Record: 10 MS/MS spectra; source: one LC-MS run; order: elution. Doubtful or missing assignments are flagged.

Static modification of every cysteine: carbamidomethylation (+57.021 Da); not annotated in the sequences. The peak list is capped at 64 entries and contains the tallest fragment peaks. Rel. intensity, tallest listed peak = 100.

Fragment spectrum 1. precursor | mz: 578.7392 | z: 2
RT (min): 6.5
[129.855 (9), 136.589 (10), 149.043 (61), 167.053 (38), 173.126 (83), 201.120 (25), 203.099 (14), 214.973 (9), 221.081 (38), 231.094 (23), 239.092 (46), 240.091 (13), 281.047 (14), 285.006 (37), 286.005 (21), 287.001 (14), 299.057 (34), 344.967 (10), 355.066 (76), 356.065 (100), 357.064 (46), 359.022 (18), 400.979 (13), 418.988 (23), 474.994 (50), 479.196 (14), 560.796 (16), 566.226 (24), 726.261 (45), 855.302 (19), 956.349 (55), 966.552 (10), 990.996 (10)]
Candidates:
#1 SITECSSCGR - firm
Modified residues: only the fixed ones
Monoisotopic mass: 1155.4649 Da
Mass error: -0.9 ppm
Bond coverage: 5 of 9
Marked peaks: y4 at 479.196, y5 +S at 566.226, y6 +C at 726.261, y7 +E at 855.302, y8 +T at 956.349, b2 +SI at 201.120, a2 at 173.126

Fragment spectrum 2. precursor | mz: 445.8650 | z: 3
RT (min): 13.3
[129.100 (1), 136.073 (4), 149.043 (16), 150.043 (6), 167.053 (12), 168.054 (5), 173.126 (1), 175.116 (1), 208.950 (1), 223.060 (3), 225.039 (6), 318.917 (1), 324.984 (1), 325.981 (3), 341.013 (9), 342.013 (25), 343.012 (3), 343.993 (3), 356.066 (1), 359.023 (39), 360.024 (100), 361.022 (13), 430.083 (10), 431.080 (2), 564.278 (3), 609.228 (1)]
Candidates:
#1 HQDNNYGGFQR - good
Modified residues: none
Monoisotopic mass: 1334.5752 Da
Mass error: -1.5 ppm
Bond coverage: 3 of 10
Marked peaks: y1 +R at 175.116, y5 at 564.278, b5 at 609.228, Imm-Y at 136.073

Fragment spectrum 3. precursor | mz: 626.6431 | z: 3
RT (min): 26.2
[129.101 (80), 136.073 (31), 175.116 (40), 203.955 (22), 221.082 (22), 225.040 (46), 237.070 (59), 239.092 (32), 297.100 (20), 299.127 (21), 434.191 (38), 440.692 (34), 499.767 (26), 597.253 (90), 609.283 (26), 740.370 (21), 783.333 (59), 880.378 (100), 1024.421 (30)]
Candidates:
#1 KASKPTGPSGSPWYGSDR - tentative
Marked peaks: y1 +R at 175.116, y4 +GSD at 434.191, y5 +Y at 597.253, y5²⁺ at 299.127, y6 +W at 783.333, y7 +P at 880.378, y7²⁺ at 440.692, y9 +GS at 1024.421, b11²⁺ at 499.767, Imm-Y at 136.073

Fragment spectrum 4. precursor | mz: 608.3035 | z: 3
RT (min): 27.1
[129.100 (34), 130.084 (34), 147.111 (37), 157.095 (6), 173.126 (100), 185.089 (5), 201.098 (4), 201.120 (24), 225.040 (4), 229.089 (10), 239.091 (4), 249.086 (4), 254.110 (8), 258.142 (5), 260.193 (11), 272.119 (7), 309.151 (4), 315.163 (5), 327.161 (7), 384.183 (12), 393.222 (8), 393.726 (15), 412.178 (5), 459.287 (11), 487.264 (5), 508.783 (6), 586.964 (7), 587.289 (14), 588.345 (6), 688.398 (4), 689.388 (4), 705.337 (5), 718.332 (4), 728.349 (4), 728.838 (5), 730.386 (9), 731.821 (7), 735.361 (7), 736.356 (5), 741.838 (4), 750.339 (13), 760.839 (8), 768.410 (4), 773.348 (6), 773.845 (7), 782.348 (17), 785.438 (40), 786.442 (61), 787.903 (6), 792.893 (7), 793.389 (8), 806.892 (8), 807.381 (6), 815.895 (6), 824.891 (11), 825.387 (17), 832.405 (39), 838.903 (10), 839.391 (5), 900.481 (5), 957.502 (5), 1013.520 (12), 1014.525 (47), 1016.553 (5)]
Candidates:
#1 M[Oxidation]TDTRADEAERGITIK - good
Modified residues: oxidation on M1
Monoisotopic mass: 1821.8891 Da
Mass error: -0.2 ppm
Bond coverage: 6 of 15
Marked peaks: y1 +K at 147.111, y2 +I at 260.193, y9 at 1016.553, y9²⁺ at 508.783, y13²⁺ at 730.386, y13³⁺ at 487.264, y14²⁺ +D at 787.903, b2 +M[Oxidation]T at 249.086, b13²⁺ at 731.821, b14²⁺ +T at 782.348, y1-H2O at 129.100, y1-NH3 at 130.084, b2-CH4SO at 185.089, b14-H2O²⁺ at 773.348, b14-NH3²⁺ at 773.845, p-CH4SO³⁺ at 586.964

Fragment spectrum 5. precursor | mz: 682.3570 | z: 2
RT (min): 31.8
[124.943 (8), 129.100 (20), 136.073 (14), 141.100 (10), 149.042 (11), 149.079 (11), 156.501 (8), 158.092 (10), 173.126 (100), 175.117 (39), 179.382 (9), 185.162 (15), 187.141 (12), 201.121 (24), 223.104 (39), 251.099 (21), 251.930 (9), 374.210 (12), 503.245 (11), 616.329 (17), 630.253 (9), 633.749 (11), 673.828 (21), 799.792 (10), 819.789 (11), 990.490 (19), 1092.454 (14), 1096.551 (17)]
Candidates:
#1 SYNLNRLEAQR - good
Modified residues: none
Monoisotopic mass: 1362.7004 Da
Mass error: -0.7 ppm
Bond coverage: 4 of 10
Marked peaks: y1 +R at 175.117, y3 +AQ at 374.210, y5 +LE at 616.329, b2 +SY at 251.099, b8 at 990.490, y1-NH3 at 158.092, a2 at 223.104, Imm-Y at 136.073

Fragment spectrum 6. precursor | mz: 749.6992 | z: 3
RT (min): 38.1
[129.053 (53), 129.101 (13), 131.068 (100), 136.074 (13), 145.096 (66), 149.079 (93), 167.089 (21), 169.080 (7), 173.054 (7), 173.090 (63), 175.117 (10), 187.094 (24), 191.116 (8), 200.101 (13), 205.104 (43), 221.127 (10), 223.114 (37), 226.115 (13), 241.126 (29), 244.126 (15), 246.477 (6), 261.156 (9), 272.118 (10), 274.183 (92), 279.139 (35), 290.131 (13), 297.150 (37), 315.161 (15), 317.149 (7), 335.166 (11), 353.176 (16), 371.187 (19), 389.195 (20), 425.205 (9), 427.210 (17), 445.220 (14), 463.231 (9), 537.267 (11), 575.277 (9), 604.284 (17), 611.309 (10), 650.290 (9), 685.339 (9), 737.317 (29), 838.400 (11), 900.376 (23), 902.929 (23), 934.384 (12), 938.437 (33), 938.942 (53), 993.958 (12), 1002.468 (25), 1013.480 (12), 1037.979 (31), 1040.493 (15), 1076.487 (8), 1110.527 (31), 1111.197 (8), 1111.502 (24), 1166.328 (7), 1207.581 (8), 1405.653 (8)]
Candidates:
#1 TAAQAENRPTPPLYSCTDVR - firm
Modified residues: only the fixed ones
Monoisotopic mass: 2246.0750 Da
Mass error: +0.4 ppm
Bond coverage: 14 of 19
Marked peaks: y1 +R at 175.117, y2 +V at 274.183, y5 +CTD at 650.290, y6 +S at 737.317, y7 +Y at 900.376, y8 +L at 1013.480, y9 +P at 1110.527, y10 +P at 1207.581, y10²⁺ at 604.284, y12 +PT at 1405.653, y14²⁺ +NR at 838.400, y15²⁺ +E at 902.929, y16²⁺ +A at 938.437, y17²⁺ +Q at 1002.468, y18²⁺ +A at 1037.979, b2 +TA at 173.090, b3 +A at 244.126, b10 at 1040.493, y17-NH3²⁺ at 993.958, b3-H2O at 226.115, b5-H2O at 425.205, a2 at 145.096, Imm-Y at 136.074, y16²⁺ M+1 at 938.942

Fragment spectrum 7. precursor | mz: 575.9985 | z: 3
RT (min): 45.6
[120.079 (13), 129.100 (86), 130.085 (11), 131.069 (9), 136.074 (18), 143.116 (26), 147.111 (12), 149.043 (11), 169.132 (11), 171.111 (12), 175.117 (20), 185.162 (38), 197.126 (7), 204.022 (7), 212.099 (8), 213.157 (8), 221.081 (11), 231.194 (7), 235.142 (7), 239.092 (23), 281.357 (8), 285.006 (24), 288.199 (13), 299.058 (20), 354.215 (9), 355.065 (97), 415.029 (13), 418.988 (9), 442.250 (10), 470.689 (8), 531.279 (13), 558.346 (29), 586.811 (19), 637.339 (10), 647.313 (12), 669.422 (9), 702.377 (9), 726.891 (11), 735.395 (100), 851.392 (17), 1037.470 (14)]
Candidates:
#1 KKPVTPWGYPALGRR - good
Modified residues: none
Monoisotopic mass: 1724.9838 Da
Mass error: -5.9 ppm
Bond coverage: 5 of 14
Marked peaks: y1 +R at 175.117, y6 at 669.422, y10²⁺ at 586.811, y11²⁺ +T at 637.339, y13²⁺ +PV at 735.395, b2²⁺ +KK at 129.100, y13-NH3²⁺ at 726.891, Imm-Y at 136.074

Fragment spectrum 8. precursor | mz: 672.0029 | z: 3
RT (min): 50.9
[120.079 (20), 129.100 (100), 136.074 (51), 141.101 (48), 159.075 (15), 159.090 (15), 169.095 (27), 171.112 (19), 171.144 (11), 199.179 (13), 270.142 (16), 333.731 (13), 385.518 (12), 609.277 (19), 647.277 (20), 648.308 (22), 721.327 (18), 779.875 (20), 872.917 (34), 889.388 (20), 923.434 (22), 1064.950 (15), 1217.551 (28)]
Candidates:
#1 APTSVDLLAEKNQGDNWR - good
Modified residues: none
Monoisotopic mass: 2012.9916 Da
Mass error: -2.3 ppm
Bond coverage: 6 of 17
Marked peaks: y5 at 647.277, y7 +NQ at 889.388, y10 +AEK at 1217.551, y10²⁺ at 609.277, y13²⁺ +DLL at 779.875, y15²⁺ +SV at 872.917, y16²⁺ +T at 923.434, b2 +AP at 169.095, b3 +T at 270.142, a2 at 141.101, Imm-W at 159.090

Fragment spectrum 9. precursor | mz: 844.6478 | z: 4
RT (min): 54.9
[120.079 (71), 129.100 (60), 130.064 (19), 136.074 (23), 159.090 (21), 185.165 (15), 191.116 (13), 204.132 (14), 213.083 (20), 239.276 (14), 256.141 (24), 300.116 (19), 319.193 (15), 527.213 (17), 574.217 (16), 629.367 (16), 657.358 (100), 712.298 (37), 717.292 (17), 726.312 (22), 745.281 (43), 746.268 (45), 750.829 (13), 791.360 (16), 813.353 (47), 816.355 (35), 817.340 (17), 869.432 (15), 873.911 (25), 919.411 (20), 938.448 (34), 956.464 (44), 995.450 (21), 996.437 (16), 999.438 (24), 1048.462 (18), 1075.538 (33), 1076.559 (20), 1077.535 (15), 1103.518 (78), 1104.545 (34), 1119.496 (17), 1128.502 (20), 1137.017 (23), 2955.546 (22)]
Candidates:
#1 RQTSLAPDSFPWNESVGQQKAEGASANNSNGK - good
Modified residues: none
Monoisotopic mass: 3374.5876 Da
Mass error: -7.5 ppm
Bond coverage: 12 of 31
Marked peaks: y2 +GK at 204.132, y8 at 791.360, y10 +GA at 919.411, y11 +E at 1048.462, y12 +A at 1119.496, y18²⁺ at 873.911, y19²⁺ +E at 938.448, y20²⁺ +N at 995.450, y22²⁺ +PW at 1137.017, b6 at 657.358, b8 +PD at 869.432, b9 +S at 956.464, b10 +F at 1103.518, y1-H2O at 129.100, y22-NH3²⁺ at 1128.502, a6 at 629.367, a10 at 1075.538, internal PDS at 300.116, Imm-F at 120.079, Imm-W at 159.090

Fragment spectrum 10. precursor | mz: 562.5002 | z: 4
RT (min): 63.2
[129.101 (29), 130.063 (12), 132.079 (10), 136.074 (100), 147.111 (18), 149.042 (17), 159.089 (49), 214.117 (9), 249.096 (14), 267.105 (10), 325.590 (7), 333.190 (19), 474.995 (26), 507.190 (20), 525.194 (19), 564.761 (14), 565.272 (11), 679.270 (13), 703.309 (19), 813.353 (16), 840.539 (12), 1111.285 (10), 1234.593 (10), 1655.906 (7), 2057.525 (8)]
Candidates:
#1 EHGNSPGYYDGRYWTMWK - good
Modified residues: none
Monoisotopic mass: 2245.9640 Da
Mass error: +3.4 ppm
Bond coverage: 8 of 17
Marked peaks: y1 +K at 147.111, y2 +W at 333.190, y4 +TM at 565.272, y10²⁺ at 703.309, y12²⁺ +GY at 813.353, b2 +EH at 267.105, b5 +GNS at 525.194, b7 +PG at 679.270, y1-H2O at 129.101, b2-H2O at 249.096, b5-H2O at 507.190, Imm-Y at 136.074, Imm-W at 159.089

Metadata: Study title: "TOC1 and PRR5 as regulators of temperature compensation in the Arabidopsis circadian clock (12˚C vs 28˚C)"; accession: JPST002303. The biological source of the sample is Arabidopsis thaliana. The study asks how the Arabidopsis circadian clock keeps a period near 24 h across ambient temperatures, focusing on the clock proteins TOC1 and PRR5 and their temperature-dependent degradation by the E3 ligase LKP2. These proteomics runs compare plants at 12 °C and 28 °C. Digested with trypsin. Run on Orbitrap Exploris 480, fragmented with HCD.